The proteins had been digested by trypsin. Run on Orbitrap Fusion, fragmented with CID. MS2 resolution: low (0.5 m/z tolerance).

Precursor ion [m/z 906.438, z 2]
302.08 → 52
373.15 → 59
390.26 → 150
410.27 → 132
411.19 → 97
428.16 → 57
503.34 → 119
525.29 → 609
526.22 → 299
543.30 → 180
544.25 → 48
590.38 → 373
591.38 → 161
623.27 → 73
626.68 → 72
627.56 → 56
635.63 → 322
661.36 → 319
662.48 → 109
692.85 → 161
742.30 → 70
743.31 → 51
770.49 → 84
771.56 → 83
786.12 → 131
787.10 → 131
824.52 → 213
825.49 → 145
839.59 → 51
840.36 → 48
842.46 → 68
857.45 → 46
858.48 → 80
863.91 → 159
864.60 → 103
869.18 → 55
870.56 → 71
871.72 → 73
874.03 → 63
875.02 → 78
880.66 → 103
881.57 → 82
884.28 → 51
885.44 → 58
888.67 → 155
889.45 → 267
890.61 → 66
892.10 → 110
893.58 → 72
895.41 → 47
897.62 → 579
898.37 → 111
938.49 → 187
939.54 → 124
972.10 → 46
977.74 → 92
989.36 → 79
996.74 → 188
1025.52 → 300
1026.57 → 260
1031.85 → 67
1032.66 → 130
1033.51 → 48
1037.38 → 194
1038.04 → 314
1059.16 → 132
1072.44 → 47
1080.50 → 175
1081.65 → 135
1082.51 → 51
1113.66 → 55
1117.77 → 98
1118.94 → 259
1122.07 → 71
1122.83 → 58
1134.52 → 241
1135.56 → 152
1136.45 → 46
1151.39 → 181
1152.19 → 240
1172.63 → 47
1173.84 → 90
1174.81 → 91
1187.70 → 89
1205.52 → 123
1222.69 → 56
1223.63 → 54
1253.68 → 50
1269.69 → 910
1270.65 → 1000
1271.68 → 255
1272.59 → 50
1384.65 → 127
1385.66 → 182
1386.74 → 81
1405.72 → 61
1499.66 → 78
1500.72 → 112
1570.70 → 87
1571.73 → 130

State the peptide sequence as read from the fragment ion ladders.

The precursor ion (m/z 906.438, charge 2+) has a neutral mass of 1810.861 Da.

Starting from water plus a proton (19.018), the y series reads from the C-terminus:
y ion 390.26: +371.24 = a stretch of undetermined residues
y ion 503.34: +113.08 = L/I
y ion 590.38: +87.04 = S
y ion 661.36: +70.98 = A
y ion 824.52: +163.16 = Y
y ion 938.49: +113.97 = N
y ion 1025.52: +87.03 = S
y ion 1172.63: +147.11 = F
y ion 1269.69: +97.06 = P
y ion 1384.65: +114.96 = D
y ion 1499.66: +115.01 = D
y ion 1570.70: +71.04 = A
Subtracting the last y ion from MH+: 241.17 = a gap that could be K/Q + L/I

b series | from N-terminus | start H+ (1.007):
b ion 428.16: +427.15 = a stretch of undetermined residues
b ion 543.30: +115.14 = D
b ion 1222.69: +679.39 = a stretch of undetermined residues

The steps fix <gap 241.17>ADDPFSNYASL<gap 371.24>, where a mass stands for residues that they leave open. Read L as L or I.

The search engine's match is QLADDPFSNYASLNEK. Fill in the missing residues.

QL accounts for the 241.17 gap (calc. 241.143).
NEK accounts for the 371.24 gap (calc. 371.180).
Whole peptide: calculated 1810.837 Da, measured 1810.861.

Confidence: 0.99
Ion assignments: 1269.69 y(11), 525.29 b(5)-H2O, 897.62 parent-H2O++, 590.38 y(5), 635.63 y(11)++, 661.36 y(6), 1025.52 y(9), 1134.52 b(10)-NH3, 824.52 y(7), 938.49 y(8), 543.30 b(5), 591.38 y(5) iso1, 692.85 y(12)++, 1135.56 b(10)-NH3 iso1, 390.26 y(3), 825.49 y(7) iso1, 410.27 b(4)-H2O, 786.12 y(14)++, 1384.65 y(12), 939.54 y(8) iso1, 1205.52 b(11)-NH3, 503.34 y(4), 662.48 y(6) iso1, 1570.70 y(14), 770.49 b(7)-NH3, 1499.66 y(13), 623.27 b(6)-NH3, 842.46 y(15)++, 1405.72 b(13)-NH3, 373.15 y(3)-NH3, 428.16 b(4), 1222.69 b(11), 1223.63 b(11) iso1, 544.25 b(5) iso1, 1172.63 y(10), 857.45 b(8)-NH3